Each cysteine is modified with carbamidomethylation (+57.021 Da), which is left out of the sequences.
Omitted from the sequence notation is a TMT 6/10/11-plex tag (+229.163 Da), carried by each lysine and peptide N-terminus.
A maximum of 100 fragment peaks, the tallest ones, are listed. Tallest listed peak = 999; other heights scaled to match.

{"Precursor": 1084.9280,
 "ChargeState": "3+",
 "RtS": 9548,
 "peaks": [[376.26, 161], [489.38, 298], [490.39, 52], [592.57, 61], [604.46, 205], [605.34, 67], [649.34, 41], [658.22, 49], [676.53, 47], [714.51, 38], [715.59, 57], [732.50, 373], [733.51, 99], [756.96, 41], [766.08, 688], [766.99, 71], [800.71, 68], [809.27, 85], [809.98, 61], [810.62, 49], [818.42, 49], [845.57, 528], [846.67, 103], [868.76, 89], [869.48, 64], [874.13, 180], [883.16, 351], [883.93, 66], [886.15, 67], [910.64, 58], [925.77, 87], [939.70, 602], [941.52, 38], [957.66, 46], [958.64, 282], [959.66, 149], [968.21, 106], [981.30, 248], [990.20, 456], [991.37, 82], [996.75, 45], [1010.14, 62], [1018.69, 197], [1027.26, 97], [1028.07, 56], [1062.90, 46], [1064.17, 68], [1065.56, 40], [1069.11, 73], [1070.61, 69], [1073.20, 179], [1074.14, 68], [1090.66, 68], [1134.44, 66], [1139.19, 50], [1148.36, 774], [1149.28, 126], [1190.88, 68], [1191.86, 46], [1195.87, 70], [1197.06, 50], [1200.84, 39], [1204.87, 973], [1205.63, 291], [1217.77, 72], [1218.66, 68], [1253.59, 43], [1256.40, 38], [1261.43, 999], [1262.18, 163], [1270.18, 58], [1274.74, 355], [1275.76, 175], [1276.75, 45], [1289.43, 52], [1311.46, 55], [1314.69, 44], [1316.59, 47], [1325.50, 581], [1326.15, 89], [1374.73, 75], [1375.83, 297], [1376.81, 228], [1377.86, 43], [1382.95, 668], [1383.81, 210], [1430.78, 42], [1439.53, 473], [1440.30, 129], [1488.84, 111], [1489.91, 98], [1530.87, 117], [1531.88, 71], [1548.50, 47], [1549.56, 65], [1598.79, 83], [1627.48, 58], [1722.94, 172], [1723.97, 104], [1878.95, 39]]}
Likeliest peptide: RGPTGVIATTMTDSFLTGQMLLQDLK
How sure: firm, 99%
Other candidates: -
PTMs: only the fixed ones
Elemental formula: C137[13C]8H244N34[15N]2O43S2
Explained intensity: 74%
Source protein: NADPH:adrenodoxin oxidoreductase, mitochondrial (FDXR, P22570)
Taxon: Homo sapiens
Observed mass: 3251.762 Da
Annotated peaks:
376.26  y1 +K
489.38  y2 +L
604.46  y3 +D
732.50  y4 +Q
845.57  y5 +L
958.64  y6 +L
1217.77  y8 +QM
1274.74  y9 +G
1375.83  y10 +T
1488.84  y11 +L
1722.94  y13 +SF
910.64  b7
592.57  b10++ +ATT
1314.69  b11 +M
1530.87  b13 +TD
766.08  b13++
809.27  b14++ +S
883.16  b15++ +F
939.70  b16++ +L
990.20  b17++ +T
1018.69  b18++ +G
1148.36  b20++ +QM
1204.87  b21++ +L
1261.43  b22++ +L
1325.50  b23++ +Q
1382.95  b24++ +D
1439.53  b25++ +L
714.51  y4-H2O
1065.56  b9-NH3
756.96  b13-H2O++
874.13  b15-H2O++
981.30  b17-H2O++
1139.19  b20-H2O++
490.39  y2 isotope
605.34  y3 isotope
733.51  y4 isotope
846.67  y5 isotope
959.66  y6 isotope
1218.66  y8 isotope
1275.76  y9 isotope
1376.81  y10 isotope
1489.91  y11 isotope
1531.88  b13 isotope
1723.97  y13 isotope

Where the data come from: The sample material stems from Homo sapiens. Digestion of the proteins employed trypsin. Fragmentation by CID; spectra measured on Orbitrap Fusion Lumos. Fragment masses are of low resolution, good to about 0.5 m/z.